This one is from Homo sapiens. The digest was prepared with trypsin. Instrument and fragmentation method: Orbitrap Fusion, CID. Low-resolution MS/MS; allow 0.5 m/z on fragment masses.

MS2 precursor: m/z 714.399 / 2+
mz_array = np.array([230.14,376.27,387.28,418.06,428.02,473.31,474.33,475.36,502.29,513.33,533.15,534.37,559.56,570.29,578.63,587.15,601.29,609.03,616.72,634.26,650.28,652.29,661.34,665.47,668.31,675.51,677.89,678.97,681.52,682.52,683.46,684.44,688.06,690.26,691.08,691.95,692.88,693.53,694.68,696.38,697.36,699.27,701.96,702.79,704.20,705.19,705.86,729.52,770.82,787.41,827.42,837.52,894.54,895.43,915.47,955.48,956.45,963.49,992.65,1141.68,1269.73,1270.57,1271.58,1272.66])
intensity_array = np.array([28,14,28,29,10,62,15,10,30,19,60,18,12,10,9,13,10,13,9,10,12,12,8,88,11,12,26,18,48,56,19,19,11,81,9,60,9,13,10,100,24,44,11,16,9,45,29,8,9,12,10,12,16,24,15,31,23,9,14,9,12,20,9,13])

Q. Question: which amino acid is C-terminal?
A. K = lysine.

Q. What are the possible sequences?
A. (+229.16)-GPEGEQQPK(+229.16) (prob. 0.99)

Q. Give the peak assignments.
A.
ion	m/z
y1	376.27
y2	473.31
y2 isotope	474.33
b3	513.33
b4	570.29
y3	601.29
b5	699.27
p-H2O++	705.19
y4	729.52
b6	827.42
y6	915.47
b7	955.48
b7 isotope	956.45
y8	1141.68